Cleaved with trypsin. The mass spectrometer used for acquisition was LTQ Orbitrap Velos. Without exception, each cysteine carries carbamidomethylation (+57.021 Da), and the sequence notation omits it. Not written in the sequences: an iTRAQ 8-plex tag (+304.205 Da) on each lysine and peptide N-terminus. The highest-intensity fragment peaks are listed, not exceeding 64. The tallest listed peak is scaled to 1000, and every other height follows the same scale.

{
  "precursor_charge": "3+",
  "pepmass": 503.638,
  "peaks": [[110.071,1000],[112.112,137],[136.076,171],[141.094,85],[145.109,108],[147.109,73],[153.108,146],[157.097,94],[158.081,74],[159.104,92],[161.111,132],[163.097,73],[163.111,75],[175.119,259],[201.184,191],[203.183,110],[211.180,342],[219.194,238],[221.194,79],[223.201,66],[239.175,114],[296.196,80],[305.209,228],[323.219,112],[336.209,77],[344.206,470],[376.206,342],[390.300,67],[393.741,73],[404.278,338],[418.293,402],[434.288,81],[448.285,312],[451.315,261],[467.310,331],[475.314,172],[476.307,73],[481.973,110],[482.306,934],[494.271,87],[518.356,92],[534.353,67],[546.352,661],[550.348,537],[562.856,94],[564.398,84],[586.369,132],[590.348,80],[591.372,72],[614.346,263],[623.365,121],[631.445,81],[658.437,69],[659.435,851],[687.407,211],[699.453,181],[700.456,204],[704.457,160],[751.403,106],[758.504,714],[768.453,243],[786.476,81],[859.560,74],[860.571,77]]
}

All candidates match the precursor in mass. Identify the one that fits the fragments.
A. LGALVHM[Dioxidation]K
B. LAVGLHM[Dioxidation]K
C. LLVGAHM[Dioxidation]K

(A)
Tally of matched b and y ions: 10 for A, 7 for B and 7 for C.

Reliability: fairly confident, 90%
Ions assigned:
110.071,imm. H
305.209,tag ion
376.206,y3++
390.300,a1
418.293,b1
434.288,y1-NH3
448.285,b6++
451.315,y1
475.314,b2
518.356,a3
546.352,b3
614.346,y2
631.445,a4
659.435,b4
751.403,y3
758.504,b5